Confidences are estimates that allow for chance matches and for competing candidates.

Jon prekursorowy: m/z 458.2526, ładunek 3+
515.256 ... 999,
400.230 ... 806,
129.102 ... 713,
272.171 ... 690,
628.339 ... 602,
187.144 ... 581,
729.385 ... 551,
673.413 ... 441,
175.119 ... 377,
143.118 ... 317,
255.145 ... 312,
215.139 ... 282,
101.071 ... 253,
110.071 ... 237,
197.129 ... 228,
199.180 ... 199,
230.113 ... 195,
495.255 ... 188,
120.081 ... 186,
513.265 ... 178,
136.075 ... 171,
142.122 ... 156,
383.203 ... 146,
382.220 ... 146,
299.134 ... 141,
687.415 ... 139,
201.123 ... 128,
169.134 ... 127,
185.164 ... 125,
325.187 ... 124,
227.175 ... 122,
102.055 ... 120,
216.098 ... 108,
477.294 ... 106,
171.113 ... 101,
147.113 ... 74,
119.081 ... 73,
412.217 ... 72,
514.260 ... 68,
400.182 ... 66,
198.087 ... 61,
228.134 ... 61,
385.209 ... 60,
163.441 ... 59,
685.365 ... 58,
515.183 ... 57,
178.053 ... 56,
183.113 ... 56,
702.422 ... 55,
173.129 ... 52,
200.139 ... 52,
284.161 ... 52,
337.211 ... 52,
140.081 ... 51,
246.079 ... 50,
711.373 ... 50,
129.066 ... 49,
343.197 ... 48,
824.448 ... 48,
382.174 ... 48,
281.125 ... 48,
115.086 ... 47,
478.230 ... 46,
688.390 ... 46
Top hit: LTQSTLTLDQPR 99%
Mods: none
Share of listed intensity explained: 57%
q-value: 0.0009
Observed mass: 1371.736 Da
Residues the ladder does not order: L1-T2, S4-L6
Ion assignments: y_4 = 515.256, y_3 = 400.230, y_2 = 272.171, y_5 = 628.339, a_2 = 187.144, y_6 = 729.385, y_1 = 175.119, y_2-NH3 = 255.145, b_2 = 215.139, Imm-Q = 101.071, b_2-H2O = 197.129, internal TQ = 230.113, b_5-H2O = 513.265, y_3-NH3 = 383.203, y_3-H2O = 382.220, b_3-H2O = 325.187, internal QS = 216.098, b_4-H2O = 412.217, internal QS-H2O = 198.087, y_6-H2O = 711.373, b_3 = 343.197

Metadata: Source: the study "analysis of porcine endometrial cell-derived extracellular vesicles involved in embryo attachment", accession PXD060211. The sample material stems from Sus scrofa domesticus. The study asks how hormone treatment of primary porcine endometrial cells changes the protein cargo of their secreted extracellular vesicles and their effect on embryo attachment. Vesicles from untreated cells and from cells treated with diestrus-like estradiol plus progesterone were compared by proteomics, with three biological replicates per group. The sample: strain: primary endometrial cells; material: extracellular vesicles from cell culture medium; medium: DMEM without fetal bovine serum. The protease here was trypsin. Acquisition was done on Q Exactive.